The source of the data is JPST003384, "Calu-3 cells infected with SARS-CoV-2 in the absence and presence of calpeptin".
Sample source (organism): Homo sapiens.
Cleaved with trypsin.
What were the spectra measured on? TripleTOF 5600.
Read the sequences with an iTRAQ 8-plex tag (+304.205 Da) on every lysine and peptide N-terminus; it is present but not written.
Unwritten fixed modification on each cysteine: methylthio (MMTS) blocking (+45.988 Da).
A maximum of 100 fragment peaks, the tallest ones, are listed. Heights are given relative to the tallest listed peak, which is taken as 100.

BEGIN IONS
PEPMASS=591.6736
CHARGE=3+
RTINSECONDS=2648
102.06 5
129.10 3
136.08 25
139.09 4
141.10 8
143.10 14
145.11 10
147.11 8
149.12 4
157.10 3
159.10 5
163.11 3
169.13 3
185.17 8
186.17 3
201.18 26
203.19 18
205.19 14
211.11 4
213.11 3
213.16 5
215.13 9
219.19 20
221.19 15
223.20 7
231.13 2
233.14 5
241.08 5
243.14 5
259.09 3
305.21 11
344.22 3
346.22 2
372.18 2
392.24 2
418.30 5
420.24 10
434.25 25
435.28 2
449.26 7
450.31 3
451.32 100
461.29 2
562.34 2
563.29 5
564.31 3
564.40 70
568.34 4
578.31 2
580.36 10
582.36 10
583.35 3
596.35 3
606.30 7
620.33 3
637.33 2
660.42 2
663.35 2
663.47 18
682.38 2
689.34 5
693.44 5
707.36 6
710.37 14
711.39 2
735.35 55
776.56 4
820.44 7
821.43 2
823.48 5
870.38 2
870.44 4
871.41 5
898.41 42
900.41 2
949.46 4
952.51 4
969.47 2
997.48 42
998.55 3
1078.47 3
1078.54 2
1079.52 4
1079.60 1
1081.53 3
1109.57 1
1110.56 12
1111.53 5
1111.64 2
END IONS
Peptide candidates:
* EEGDYVLVLK, probability 0.90
Modifications: only the fixed ones; Calculated mass: 1772.0181 Da; Matched intensity: 49%; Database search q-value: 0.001; Protein: Malectin (MLEC, Q14165); Position in protein: 117-126; Taxon: Homo sapiens; Observed mass: 1771.999 Da
Assignments:
* 451.32 = y1
* 564.40 = y2
* 735.35 = b4
* 898.41 = b5
* 997.48 = b6
* 434.25 = b1
* 136.08 = Y immonium
* 663.47 = y3
* 1110.56 = b7
* 563.29 = b2
* 102.06 = E immonium
* 776.56 = y4